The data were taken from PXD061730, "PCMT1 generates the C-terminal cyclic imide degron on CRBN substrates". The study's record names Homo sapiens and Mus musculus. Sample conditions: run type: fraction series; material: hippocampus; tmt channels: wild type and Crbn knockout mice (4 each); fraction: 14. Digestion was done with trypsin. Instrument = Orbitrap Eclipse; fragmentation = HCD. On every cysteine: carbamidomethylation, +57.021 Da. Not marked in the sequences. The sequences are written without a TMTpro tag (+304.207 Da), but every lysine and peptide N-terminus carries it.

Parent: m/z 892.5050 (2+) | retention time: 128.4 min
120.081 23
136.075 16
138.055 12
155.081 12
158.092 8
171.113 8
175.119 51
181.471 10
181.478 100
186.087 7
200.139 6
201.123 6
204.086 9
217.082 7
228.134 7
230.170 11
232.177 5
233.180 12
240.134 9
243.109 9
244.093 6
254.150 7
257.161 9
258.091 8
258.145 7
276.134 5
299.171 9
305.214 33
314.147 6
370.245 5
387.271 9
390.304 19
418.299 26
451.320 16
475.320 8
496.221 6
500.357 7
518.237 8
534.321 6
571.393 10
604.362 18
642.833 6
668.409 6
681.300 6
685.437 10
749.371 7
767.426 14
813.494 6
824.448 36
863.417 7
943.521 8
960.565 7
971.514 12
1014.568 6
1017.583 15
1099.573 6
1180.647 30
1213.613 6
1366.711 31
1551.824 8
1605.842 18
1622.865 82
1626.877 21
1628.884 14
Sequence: LGEYGFQNAILVR - 60%; else LGEYGFQNALIVR - 35%
I/L variants: identical fragment masses.
Precursor neutral mass: 1782.995 Da
Annotated peaks under the best match: y1 (175.12); y3 (387.27); y4 (500.36); y5 (571.39); y6 (685.44); y7 (813.49); y8 (960.57); y9 (1017.58); y10 (1180.65); y12 (1366.71); b1 (418.30); b2 (475.32); b3 (604.36); b4 (767.43); b5 (824.45); b6 (971.51); b7 (1099.57); b8 (1213.61); y1-NH3 (158.09); y2-NH3 (257.16); y3-NH3 (370.25); y6-NH3 (668.41); a1 (390.30); a6 (943.52); internal-NA (186.09); internal-QN (243.11); internal-FQ (276.13); internal-NAI (299.17); internal-QNA (314.15); internal-YGFQ (496.22); imm(F) (120.08); imm(Y) (136.08); intact tag (305.21)